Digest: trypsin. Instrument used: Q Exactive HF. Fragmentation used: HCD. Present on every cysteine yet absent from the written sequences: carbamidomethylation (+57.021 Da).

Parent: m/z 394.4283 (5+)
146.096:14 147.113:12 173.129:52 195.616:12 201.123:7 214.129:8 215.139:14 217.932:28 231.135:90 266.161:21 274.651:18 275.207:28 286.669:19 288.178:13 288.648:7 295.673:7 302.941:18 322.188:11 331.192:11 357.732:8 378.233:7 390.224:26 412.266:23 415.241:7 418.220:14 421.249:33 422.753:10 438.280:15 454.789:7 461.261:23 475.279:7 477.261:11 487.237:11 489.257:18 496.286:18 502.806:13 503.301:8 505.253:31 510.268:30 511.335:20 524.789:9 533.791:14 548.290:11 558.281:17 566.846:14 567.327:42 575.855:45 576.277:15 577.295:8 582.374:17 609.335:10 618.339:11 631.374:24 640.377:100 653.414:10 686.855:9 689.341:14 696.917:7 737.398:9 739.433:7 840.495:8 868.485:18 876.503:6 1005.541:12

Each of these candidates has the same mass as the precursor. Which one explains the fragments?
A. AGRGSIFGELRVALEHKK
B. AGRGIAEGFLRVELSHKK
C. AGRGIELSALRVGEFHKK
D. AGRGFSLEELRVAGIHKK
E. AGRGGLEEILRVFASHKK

D fits best.

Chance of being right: 0.99
Labelled peaks: 147.113 = y1 | 275.207 = y2 | 288.648 = b6^2+ | 412.266 = y3 | 418.220 = GRGF internal | 454.789 = y8^2+ | 461.261 = a5 | 489.257 = b5 | 511.335 = y9^2+ | 558.281 = b6-H2O | 566.846 = y10-H2O^2+ | 575.855 = y10^2+ | 582.374 = y5 | 631.374 = y11-H2O^2+ | 640.377 = y11^2+ | 653.414 = y6 | 696.917 = y12^2+